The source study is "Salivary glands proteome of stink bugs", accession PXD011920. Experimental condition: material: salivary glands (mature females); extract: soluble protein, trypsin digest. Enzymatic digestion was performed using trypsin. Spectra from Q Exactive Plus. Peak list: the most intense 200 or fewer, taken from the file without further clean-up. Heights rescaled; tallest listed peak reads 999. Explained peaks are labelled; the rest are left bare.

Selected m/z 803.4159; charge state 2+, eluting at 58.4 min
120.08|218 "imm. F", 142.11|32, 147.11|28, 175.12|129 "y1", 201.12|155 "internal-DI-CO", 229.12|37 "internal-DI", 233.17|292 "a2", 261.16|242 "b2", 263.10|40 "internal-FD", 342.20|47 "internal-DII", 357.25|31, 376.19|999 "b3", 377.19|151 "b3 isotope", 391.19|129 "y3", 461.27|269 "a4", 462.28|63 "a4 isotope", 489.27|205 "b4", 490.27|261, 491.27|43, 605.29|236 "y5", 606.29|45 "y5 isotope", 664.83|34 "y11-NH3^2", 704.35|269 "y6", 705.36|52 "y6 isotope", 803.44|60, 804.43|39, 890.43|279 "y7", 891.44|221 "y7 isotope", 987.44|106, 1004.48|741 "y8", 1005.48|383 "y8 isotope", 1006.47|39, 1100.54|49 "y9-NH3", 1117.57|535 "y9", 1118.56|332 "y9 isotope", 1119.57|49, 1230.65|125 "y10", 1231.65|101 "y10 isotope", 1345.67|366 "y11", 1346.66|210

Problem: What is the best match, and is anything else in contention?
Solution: IFDIINWVDVSER, 0.99